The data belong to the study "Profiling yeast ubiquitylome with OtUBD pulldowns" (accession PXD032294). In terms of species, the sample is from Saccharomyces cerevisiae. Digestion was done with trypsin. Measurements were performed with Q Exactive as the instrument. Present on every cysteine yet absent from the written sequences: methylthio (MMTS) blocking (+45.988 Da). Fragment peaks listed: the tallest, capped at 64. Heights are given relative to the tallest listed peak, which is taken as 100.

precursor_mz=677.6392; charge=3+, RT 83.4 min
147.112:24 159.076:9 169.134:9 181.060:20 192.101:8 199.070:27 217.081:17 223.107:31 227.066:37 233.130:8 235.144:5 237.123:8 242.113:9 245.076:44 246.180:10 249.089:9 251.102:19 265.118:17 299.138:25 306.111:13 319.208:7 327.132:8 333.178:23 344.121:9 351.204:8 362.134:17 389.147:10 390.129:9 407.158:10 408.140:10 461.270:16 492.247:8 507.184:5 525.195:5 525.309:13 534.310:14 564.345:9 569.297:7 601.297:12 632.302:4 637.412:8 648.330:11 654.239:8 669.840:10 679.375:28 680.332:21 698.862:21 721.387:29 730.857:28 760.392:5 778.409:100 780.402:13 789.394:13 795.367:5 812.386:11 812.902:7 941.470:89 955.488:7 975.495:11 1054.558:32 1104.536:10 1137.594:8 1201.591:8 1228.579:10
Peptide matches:
  EDYYTGTM[Oxidation]IYGPYKGEK, 0.99
Modified residues: oxidation on M8; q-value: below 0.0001; Order not shown by the fragments: E1-D2, G6-T7, P12-Y13, G15-E16
Annotation: y1 = 147.112; internal-TG = 159.076; a2 = 217.081; b2-18 = 227.066; internal-YT-28 = 237.123; b2 = 245.076; internal-TM[Oxidation] = 249.089; internal-YT = 265.118; internal-YY-28 = 299.138; internal-GTM[Oxidation] = 306.111; internal-YY = 327.132; y3 = 333.178; b3-18 = 390.129; internal-TGTM[Oxidation] = 407.158; b3 = 408.140; y4 = 461.270; y10-64^2 = 569.297; y10^2 = 601.297; y12-64^2 = 648.330; b5-18 = 654.239; y12^2 = 680.332; y13-64^2 = 698.862; y6 = 721.387; y13^2 = 730.857; y7-18 = 760.392; y7 = 778.409; y14^2 = 812.386; y8 = 941.470; y9 = 1054.558; y10-64 = 1137.594; y10 = 1201.591